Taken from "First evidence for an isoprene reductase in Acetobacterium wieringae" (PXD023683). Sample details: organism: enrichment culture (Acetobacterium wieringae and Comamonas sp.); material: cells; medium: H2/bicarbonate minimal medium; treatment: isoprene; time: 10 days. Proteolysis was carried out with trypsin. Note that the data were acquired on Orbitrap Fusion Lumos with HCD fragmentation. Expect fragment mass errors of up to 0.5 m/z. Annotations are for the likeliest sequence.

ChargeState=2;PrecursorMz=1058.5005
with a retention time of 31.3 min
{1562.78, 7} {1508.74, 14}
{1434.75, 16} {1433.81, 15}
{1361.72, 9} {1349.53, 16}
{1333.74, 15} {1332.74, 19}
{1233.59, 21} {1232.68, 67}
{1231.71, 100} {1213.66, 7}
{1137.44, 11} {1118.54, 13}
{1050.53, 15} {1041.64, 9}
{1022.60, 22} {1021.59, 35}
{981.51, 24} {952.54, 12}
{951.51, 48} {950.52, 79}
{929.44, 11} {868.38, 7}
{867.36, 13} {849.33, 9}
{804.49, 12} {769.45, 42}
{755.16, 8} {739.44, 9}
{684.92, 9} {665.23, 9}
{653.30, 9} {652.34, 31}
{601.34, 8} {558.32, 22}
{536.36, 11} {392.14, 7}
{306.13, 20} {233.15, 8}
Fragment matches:
b3 306.13
y4 392.14
b5-H2O 536.36
y6 652.34
y6 M+1 653.30
b6-H2O 665.23
y7 739.44
b8-H2O 867.36
y9 950.52
y9 M+1 951.51
y10 1021.59
y10 M+1 1022.60
y12-H2O 1213.66
y12 1231.71
y12 M+1 1232.68
y13 1332.74
y13 M+1 1333.74
y14 1433.81
y14 M+1 1434.75
y15 1562.78
What it could be: {"TGM(ox)FTETTPIAPNSPYSASK": "very strong"}
Calculated monoisotopic mass: 2114.9830 Da; Share of listed intensity explained: 66%; Observed mass: 2114.986 Da